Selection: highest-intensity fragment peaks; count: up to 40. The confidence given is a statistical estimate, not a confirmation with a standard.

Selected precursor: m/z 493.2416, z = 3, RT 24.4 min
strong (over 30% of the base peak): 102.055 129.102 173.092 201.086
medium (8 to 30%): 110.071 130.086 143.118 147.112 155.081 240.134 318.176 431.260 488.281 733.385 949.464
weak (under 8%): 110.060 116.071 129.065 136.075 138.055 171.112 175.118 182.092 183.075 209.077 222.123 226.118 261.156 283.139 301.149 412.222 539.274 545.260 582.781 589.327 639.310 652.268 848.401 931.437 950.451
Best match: AEAEKTDGSTGIGNK [99%]
Mods: none
Monoisotopic mass: 1476.7056 Da
Mass error: -1.8 ppm
Bond coverage: 11 of 14
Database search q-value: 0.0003
Source protein: Small ribosomal subunit protein RACK1y (RACK1B, Q9C4Z6)
Protein positions: 277-291
Organism: Arabidopsis thaliana
Neutral mass: 1476.703 Da
Fragment annotation: 102.055 is imm(E); 129.102 is y1-H2O; 130.086 is y1-NH3; 143.118 is internal GI-CO; 147.112 is y1; 171.112 is internal GI; 173.092 is a2; 183.075 is b2-H2O; 201.086 is b2; 261.156 is y2; 301.149 is y3-NH3; 318.176 is y3; 431.260 is y4; 488.281 is y5; 539.274 is y11²⁺; 589.327 is y6; 639.310 is y13²⁺; 733.385 is y8; 848.401 is y9; 931.437 is y10-H2O; 949.464 is y10

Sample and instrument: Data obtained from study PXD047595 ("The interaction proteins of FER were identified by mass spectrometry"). The sample originates from Arabidopsis thaliana. Bead-bound IP proteins denatured in GdmCl, filter-aided (10 kDa) trypsin digestion, C18 StageTip desalting; nano-LC C18 90 min gradient on Q Exactive Plus, top-20 DDA HCD. Conditions of this sample: genotype: FER-GFP transgenic; treatment: FER-GFP pull-down. Cleaved with trypsin. Fragmentation by HCD; spectra measured on Q Exactive Plus.